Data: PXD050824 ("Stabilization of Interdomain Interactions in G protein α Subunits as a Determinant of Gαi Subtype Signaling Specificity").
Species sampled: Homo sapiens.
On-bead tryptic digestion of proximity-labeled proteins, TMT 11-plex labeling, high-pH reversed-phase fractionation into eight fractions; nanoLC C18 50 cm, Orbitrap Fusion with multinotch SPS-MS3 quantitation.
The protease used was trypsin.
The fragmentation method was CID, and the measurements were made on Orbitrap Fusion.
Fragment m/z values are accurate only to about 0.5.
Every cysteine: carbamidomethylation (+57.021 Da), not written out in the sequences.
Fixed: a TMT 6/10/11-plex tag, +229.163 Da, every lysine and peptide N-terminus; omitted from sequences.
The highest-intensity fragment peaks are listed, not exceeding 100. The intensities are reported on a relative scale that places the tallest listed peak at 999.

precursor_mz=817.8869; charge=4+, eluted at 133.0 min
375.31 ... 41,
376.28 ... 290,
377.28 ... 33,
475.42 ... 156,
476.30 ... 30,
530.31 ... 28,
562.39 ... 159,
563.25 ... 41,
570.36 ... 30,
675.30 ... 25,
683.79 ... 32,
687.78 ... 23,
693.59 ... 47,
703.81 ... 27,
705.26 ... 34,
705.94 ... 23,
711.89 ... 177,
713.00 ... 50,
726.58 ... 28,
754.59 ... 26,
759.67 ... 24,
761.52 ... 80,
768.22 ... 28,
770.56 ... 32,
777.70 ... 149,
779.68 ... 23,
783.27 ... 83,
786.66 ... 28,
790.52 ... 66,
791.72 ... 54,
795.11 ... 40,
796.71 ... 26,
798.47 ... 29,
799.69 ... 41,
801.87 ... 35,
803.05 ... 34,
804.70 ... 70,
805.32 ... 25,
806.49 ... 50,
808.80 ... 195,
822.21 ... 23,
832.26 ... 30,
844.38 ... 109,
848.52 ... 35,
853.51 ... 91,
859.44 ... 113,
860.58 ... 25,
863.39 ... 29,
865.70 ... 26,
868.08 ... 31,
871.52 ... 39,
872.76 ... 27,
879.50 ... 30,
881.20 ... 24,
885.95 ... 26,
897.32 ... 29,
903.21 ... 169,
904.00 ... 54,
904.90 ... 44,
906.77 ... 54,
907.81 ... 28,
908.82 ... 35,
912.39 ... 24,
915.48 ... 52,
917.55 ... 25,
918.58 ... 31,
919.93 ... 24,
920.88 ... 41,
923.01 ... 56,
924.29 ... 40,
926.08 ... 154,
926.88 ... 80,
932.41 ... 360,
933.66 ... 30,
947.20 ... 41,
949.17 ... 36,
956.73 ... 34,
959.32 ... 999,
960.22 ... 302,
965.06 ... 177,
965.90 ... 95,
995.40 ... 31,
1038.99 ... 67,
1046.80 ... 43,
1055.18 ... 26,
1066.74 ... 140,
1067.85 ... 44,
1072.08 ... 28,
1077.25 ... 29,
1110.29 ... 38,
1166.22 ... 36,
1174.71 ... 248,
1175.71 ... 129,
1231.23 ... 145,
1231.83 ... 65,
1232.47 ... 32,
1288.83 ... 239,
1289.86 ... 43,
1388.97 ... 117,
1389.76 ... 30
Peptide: MDSYTSYCNAVSDLHSASEIDMSVK
Posterior probability: 99%
Chemical formula: C132[13C]8H220N32[15N]2O49S3; Mass error: +1.4 ppm; Matched intensity: 36%; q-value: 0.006; Source protein: Sodium-dependent phosphate transporter 1 (SLC20A1, Q8WUM9); Species: Homo sapiens; Precursor neutral mass: 3267.518 Da
Fragment assignments:
| m/z | ion |
|---|---|
| 959.32 | y16++ |
| 376.28 | y1 |
| 1174.71 | b19++ |
| 1288.83 | b21++ |
| 711.89 | b10++ |
| 562.39 | y3 |
| 475.42 | y2 |
| 1231.23 | b20++ |
| 1066.74 | b17++ |
| 853.51 | b13-H2O++ |
| 693.59 | y4 |
| 377.28 | y1 iso1 |